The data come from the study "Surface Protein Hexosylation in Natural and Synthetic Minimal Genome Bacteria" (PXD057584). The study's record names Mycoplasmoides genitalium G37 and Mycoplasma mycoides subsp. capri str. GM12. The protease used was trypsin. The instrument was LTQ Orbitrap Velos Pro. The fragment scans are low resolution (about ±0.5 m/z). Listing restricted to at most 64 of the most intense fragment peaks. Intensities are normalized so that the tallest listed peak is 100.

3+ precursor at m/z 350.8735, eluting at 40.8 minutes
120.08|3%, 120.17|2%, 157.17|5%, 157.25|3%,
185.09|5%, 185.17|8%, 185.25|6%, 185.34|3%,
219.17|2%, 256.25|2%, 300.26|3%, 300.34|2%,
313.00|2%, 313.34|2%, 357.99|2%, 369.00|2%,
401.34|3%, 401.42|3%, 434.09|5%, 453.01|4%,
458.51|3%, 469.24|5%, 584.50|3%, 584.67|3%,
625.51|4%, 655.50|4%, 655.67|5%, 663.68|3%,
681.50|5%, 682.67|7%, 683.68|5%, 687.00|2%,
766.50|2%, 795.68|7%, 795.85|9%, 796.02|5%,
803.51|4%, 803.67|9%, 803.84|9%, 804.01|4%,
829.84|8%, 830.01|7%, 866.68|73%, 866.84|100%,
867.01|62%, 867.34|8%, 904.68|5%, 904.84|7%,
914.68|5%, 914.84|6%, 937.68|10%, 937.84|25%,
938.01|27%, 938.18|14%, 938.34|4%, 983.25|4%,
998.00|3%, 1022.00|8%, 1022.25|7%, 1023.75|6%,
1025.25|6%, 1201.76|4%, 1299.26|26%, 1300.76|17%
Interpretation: LAAGIGNIHGK
How sure: highly likely
PTMs: none | Monoisotopic mass: 1049.5982 Da | Precursor mass error: +0.5 ppm | Bonds covered: 5 of 10 | Protein match: Fructose-1,6-bisphosphate aldolase, class II (fba, A0AAE2JTJ6) | Precursor neutral mass: 1049.599 Da | Stretches of unproven order: G4-I5, G6-G10
Fragment matches:
b2 185.25
y9 2+ 434.09
b10 2+ 453.01
y6 625.51
y8 795.85
b9-H2O 829.84
y9 866.84
b10 904.84
y10 938.01